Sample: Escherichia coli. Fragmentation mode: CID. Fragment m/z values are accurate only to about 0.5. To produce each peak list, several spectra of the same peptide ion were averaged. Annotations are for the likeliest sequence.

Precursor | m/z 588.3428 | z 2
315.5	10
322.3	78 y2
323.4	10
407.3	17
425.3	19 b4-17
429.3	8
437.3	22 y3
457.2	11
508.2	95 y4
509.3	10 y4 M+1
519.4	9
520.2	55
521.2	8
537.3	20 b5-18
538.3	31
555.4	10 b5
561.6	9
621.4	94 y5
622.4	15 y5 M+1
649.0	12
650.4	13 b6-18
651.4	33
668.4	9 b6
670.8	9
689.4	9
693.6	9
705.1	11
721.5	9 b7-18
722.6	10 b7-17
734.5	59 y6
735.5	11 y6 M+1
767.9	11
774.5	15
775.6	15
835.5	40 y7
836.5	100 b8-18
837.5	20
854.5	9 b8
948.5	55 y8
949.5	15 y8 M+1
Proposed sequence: QVLTLIADFR - 0.99
Formula: C54H90N14O15
Monoisotopic mass: 1174.6710 Da
Share of listed intensity explained: 69%
Bond coverage: 7 of 9
Protein match: Bifunctional glutamine synthetase adenylyltransferase/adenylyl-removing enzyme (glnE, P30870)
Residues: 479-488
Order not fixed by the main ion series: Q1-V2, F9-R10